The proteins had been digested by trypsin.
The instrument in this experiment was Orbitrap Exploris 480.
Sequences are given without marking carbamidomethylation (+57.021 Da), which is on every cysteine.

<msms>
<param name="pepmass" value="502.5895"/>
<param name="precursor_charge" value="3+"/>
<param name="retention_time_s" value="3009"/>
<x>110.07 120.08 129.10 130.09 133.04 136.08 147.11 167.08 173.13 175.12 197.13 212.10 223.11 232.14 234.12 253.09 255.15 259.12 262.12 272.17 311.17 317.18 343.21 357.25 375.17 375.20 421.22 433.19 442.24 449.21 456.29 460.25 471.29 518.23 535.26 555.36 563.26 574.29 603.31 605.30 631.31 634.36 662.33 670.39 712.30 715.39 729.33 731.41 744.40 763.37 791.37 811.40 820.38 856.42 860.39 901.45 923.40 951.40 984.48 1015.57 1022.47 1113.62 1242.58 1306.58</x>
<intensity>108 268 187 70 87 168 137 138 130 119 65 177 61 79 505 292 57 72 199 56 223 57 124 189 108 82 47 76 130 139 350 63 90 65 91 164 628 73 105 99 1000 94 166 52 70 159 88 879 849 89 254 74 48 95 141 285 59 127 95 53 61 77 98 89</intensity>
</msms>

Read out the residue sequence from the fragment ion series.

Taking the precursor at m/z 502.5895 with its charge of 3+, we get a neutral mass of 1504.747 Da.

Beginning at water plus a proton (19.018), read the y ions from the C-terminus:
y1 175.12: +156.10 = R
y2 272.17: +97.05 = P
y3 343.21: +71.04 = A
y4 456.29: +113.08 = L/I
y5 555.36: +99.07 = V
y6 715.39: +160.03 = C(+57.02)
y ion 901.45: +186.06 = a gap that fits W, or A + D, or E + G (order open)
Gap from the last y ion to MH+: 604.30 = an open gap

b-ion series, N-terminus onward, starting at 1.007 (a proton):
b ion 442.24: +441.23 = an open gap
b ion 605.30: +163.06 = Y
b ion 662.33: +57.03 = G
b ion 791.37: +129.04 = E
b ion 951.40: +160.03 = C(+57.02)

That gives {441.23}YGECVLAPR; these steps do not settle the rest. I and L are not distinguished.

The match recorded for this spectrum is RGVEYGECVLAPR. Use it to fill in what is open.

Gap 441.23 -> RGVE (441.234)
The whole peptide comes to 1504.746 Da, against 1504.747 measured.

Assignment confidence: confident
Marked peaks:
* 133.04 = immonium C(cam)
* 136.08 = immonium Y
* 175.12 = y1
* 255.15 = y2-17
* 272.17 = y2
* 343.21 = y3
* 442.24 = b4
* 456.29 = y4
* 555.36 = y5
* 605.30 = b5
* 662.33 = b6
* 715.39 = y6
* 763.37 = a7
* 791.37 = b7
* 901.45 = y8
* 923.40 = a8
* 951.40 = b8